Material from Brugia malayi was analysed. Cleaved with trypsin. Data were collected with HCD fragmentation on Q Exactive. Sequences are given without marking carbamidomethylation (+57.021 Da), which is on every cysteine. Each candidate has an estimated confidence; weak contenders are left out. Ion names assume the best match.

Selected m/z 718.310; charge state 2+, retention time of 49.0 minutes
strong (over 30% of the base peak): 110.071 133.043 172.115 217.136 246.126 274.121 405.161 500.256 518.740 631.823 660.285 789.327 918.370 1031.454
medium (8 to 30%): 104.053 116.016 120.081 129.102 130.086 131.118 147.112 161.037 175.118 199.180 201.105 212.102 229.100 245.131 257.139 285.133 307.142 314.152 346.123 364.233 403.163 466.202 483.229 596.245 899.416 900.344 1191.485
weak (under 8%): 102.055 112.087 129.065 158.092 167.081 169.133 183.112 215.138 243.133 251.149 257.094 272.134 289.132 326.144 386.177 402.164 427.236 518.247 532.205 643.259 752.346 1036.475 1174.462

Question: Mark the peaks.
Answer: 102.055 is imm E, 104.053 is imm M, 112.087 is imm R-NH3, 133.043 is imm C(cam), 158.092 is y1-NH3, 175.118 is y1, 212.102 is internal PN, 215.138 is internal IE-CO, 217.136 is a2, 243.133 is internal IE, 245.131 is b2, 246.126 is internal LC-CO, 272.134 is y2-NH3, 274.121 is internal LC, 326.144 is internal PNN, 386.177 is y3-NH3, 403.163 is internal CIE, 405.161 is b3, 483.229 is y4-NH3, 500.256 is y4, 518.247 is b4, 532.205 is internal CIEE, 596.245 is y9++, 643.259 is y5-NH3, 660.285 is y5, 789.327 is y6, 918.370 is y7, 1031.454 is y8, 1174.462 is y9-NH3, 1191.485 is y9

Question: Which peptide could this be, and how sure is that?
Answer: MLCIEECPNNR (almost certain)

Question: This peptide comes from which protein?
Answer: T-complex protein 1 subunit epsilon (Bma-cct-5, A0A4E9F855), residues 372 to 382.